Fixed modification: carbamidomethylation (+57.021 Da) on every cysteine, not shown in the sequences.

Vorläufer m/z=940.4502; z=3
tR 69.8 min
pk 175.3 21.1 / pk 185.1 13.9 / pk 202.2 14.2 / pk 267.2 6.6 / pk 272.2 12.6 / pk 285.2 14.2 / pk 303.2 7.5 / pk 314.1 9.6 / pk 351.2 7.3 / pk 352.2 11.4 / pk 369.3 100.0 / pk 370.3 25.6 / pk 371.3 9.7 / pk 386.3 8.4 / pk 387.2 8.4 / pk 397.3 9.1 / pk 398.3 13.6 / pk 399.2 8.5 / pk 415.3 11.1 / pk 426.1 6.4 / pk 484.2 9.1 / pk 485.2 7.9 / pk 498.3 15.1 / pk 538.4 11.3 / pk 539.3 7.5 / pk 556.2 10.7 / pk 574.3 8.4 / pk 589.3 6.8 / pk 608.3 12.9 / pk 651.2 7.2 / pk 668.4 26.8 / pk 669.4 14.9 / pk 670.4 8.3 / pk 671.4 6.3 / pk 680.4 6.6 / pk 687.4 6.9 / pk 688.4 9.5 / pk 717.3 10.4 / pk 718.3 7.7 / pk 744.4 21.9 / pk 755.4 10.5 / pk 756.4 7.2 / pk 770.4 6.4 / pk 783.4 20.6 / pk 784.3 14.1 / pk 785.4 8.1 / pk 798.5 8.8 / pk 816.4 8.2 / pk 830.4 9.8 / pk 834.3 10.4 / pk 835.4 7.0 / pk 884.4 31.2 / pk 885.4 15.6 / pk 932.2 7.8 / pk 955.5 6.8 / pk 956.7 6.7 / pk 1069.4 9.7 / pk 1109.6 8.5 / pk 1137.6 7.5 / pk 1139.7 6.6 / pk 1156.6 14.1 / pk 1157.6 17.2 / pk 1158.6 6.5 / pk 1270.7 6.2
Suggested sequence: NSTLSALM(ox)PSETSSQISNATN(deam)GIEPPR
Confidence: almost certain, 98%
PTMs: oxidation on M8 and deamidation on N21; Chemical formula: C115H191N33O47S; Calculated monoisotopic mass: 2818.3291 Da; Share of listed intensity explained: 53%; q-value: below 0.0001; Neutral mass: 2818.329 Da
Identified fragments: 369.3 is y3, 884.4 is y8, 668.4 is y6, 370.3 is y3 iso1, 175.3 is y1, 783.4 is y7, 885.4 is y8 iso1, 498.3 is y4, 202.2 is b2, 1156.6 is y11, 185.1 is y3^2 or b2-17, 398.3 is b4-18, 272.2 is y2, 352.2 is y3-17, 556.2 is b6-18, 834.3 is b8, 1069.4 is y10, 574.3 is b6, 816.4 is b8-18, 303.2 is b3, 351.2 is y3-18, 835.4 is b8 iso1, 687.4 is b7, 955.5 is y9

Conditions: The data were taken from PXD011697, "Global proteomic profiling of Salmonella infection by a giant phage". Sample details: organism: Salmonella enterica serovar Typhimurium; material: cells; medium: M9CA medium with glucose. Enzyme used for proteolysis: trypsin. MS instrument: Orbitrap Fusion Lumos. Fragment m/z values are accurate only to about 0.5.